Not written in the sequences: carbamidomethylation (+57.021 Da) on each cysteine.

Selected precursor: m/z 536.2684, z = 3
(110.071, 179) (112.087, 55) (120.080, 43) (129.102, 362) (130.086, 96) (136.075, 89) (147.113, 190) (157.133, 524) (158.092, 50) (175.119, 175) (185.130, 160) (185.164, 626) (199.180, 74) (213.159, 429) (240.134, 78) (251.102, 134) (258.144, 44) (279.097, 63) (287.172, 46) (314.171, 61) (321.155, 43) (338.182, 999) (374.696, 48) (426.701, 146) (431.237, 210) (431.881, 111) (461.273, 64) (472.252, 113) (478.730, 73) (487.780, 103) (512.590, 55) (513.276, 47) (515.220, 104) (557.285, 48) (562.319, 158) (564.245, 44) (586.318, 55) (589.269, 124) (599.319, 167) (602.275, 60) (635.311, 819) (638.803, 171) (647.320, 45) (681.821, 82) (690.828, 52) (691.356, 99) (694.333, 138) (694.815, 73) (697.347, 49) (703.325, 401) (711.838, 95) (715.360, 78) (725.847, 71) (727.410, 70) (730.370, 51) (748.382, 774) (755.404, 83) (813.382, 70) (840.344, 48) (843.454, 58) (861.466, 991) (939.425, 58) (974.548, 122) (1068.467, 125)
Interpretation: AIEVGRENREDYR
Match probability: 99%
Could also be: none in contention
PTMs: none | Molecular formula: C66H107N23O24 | Bond coverage: 7 of 12 | Protein match: Stress-induced-phosphoprotein 1 (Stip1, Q60864) | Residues whose order the peaks leave open: V4-E7, N8-R9, E10-D11
Assigned peaks:
- y1, 175.119
- y2, 338.182
- y6^2, 426.701
- y10^2, 647.320
- y10^3, 431.881
- y11^2, 711.838
- y12^3, 512.590
- b2, 185.130
- b3, 314.171
- b7, 755.404
- b9^2, 513.276
- b11^2, 635.311
- y1-17, 158.092
- y2-17, 321.155
- y4-18, 564.245
- y9-17^2, 589.269
- y10-17^2, 638.803
- y11-17^2, 703.325
- a2, 157.133
- a7, 727.410
- int. NRED, 515.220
- Imm-R-17, 112.087
- Imm-Y, 136.075

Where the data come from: The sample derives from Mus musculus. Proteolytic enzyme: trypsin. Mass spectrometer: Orbitrap Exploris 480. Fragmentation method: HCD.